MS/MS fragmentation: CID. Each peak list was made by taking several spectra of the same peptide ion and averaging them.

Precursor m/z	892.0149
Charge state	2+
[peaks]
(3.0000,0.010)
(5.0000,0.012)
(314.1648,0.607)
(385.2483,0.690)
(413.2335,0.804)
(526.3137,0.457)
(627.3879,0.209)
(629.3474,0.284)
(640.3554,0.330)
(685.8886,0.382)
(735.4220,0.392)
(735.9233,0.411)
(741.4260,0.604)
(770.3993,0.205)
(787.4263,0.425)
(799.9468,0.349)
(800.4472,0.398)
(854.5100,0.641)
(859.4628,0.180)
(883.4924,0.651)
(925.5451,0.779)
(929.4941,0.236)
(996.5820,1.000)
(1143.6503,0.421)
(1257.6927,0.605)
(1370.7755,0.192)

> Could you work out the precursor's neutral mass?
1782.015 Da = 2 × (m/z − 1.00728).

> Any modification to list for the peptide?
The answer is no.

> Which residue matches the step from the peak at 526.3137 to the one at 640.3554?
Spacing 114.0417 -> asparagine (N), residue mass 114.0429.

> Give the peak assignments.
y3 385.2483 | y5 627.3879 | y6 741.4260 | y7 854.5100 | y8 925.5451 | y9 996.5820 | y10 1143.6503 | y11 1257.6927 | y11²⁺ 629.3474 | y12 1370.7755 | y12²⁺ 685.8886 | y13²⁺ 735.4220 | y14²⁺ 799.9468 | b3 314.1648 | b4 413.2335 | b5 526.3137 | b6 640.3554 | b7 787.4263 | b9 929.4941 | b7-NH3 770.3993 | parent-NH3²⁺ 883.4924 | y13²⁺ isotope 735.9233 | y14²⁺ isotope 800.4472

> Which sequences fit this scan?
ALEVLNFAALNNKPIR [firm, 99%]